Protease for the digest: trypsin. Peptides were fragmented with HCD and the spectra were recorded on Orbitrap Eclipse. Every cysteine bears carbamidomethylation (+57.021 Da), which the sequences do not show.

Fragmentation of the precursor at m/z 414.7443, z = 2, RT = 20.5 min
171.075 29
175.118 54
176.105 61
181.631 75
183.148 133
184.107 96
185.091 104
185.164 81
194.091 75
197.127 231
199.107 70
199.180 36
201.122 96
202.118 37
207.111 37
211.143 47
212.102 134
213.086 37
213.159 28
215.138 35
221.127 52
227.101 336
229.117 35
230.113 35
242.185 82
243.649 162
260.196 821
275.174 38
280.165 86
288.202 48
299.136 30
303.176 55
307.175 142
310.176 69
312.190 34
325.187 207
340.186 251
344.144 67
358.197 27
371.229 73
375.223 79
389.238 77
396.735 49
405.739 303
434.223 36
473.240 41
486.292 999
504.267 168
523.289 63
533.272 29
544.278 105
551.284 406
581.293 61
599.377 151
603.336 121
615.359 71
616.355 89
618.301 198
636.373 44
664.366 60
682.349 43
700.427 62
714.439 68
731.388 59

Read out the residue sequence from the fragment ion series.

The precursor sits at m/z 414.7443 with charge 2+, so the neutral mass is 827.474 Da.

The y series goes from the C-terminus, and its starting value is water plus a proton (19.018):
y2 260.196: +241.178 = a gap (could be K + L/I, in either order)
y3 389.238: +129.042 = E
y4 486.292: +97.054 = P
y5 599.377: +113.085 = L/I
y6 700.427: +101.050 = T
From the last y ion to the intact peptide (MH+): 128.05 = Q

Together the steps give QTLPE[gap 241.178], with each open stretch written as its mass. Each L may be isoleucine.

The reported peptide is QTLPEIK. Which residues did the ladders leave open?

241.178 = IK (calculated 241.179)
Calculated mass 827.475 Da; observed 827.474 Da.

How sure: very strong, 99%
Peak identities: 183.148 (int(LP-CO)), 197.127 (int(TL-H2O)), 199.107 (int(PE-CO)), 202.118 (a2), 211.143 (int(LP)), 212.102 (b2-H2O), 213.086 (b2-NH3), 215.138 (int(TL)), 227.101 (int(PE)), 230.113 (b2), 242.185 (y2-H2O), 243.649 (y4++), 260.196 (y2), 312.190 (int(TLP)), 325.187 (b3-H2O), 340.186 (int(LPE)), 371.229 (y3-H2O), 389.238 (y3), 405.739 (prec-H2O++), 486.292 (y4), 551.284 (b5-H2O), 599.377 (y5), 664.366 (b6-H2O), 700.427 (y6)